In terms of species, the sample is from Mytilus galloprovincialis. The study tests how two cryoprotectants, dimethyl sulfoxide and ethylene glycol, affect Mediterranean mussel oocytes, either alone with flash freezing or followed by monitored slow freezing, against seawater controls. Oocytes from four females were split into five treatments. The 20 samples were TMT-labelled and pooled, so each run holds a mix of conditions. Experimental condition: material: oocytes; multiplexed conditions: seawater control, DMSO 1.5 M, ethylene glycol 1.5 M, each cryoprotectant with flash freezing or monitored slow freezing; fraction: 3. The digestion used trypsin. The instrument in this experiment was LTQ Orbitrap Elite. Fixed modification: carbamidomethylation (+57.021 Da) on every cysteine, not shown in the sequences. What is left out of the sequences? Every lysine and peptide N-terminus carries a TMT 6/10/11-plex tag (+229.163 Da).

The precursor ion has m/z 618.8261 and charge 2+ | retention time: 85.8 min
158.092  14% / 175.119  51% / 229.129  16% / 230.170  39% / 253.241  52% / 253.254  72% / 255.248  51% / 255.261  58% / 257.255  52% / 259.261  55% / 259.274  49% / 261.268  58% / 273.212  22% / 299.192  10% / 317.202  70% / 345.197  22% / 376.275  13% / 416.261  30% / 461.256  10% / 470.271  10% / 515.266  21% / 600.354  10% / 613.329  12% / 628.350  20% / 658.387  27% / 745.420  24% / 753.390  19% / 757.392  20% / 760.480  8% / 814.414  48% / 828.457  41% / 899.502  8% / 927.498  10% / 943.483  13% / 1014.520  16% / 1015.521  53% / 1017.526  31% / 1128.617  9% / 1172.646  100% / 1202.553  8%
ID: DM(+15.99)SIEGLAR
Reliability: 0.99
Modifications: oxidation on M2
Elemental formula: C48[13C]4H90N13[15N]O18S
Intensity explained: 36%
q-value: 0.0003
Protein match: Trifunctional enzyme subunit alpha, mitochondrial (MGAL_10B033388, A0A8B6CMG1)
Residues: 392-400
Fragment matches: {"a1": 317.202, "y1": 175.119, "b6-CH4SO": 814.414, "y8-CH4SO": 828.457, "cleaved tag": 230.170, "y4": 416.261, "y6": 658.387, "y7": 745.420, "b1": 345.197, "b3-CH4SO": 515.266, "b5-CH4SO": 757.392, "b4-CH4SO": 628.350, "y2-NH3": 229.129, "y1-NH3": 158.092, "b7-CH4SO": 927.498}